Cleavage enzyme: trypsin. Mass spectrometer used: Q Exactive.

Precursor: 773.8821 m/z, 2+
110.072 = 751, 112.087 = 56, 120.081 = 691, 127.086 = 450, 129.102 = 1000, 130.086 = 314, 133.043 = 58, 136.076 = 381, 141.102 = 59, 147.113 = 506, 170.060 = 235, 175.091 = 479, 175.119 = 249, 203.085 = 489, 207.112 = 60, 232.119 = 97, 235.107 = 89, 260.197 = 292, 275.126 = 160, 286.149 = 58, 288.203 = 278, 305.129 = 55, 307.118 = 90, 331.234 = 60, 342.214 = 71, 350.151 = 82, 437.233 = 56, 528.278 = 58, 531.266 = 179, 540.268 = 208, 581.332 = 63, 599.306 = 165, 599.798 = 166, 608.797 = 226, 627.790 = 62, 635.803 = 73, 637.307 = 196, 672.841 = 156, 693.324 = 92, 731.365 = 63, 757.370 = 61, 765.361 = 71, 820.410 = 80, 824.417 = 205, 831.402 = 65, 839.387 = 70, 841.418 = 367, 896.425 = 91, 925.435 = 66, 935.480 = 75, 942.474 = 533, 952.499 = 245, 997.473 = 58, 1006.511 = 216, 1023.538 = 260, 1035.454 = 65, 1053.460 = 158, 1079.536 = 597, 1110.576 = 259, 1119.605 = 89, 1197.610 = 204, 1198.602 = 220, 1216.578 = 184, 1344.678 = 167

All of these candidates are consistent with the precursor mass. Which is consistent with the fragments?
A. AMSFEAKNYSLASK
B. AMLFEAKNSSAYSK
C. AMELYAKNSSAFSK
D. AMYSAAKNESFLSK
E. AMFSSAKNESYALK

Candidate E. How many b and y ions match? 6 for A, 6 for B, 4 for C, 9 for D and 15 for E.

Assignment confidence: 99%
Assignments:
m/z 120.081: imm. F
m/z 129.102: y1-H2O
m/z 130.086: y1-NH3
m/z 136.076: imm. Y
m/z 147.113: y1
m/z 175.091: a2
m/z 203.085: b2
m/z 207.112: FS-CO internal
m/z 235.107: FS internal
m/z 260.197: y2
m/z 331.234: y3
m/z 350.151: b3
m/z 581.332: y5
m/z 599.306: y11(2+)
m/z 672.841: y12(2+)
m/z 765.361: parent-NH3(2+)
m/z 824.417: y7
m/z 935.480: y8-NH3
m/z 952.499: y8
m/z 1006.511: y9-NH3
m/z 1023.538: y9
m/z 1035.454: b10-H2O
m/z 1053.460: b10
m/z 1110.576: y10
m/z 1197.610: y11
m/z 1344.678: y12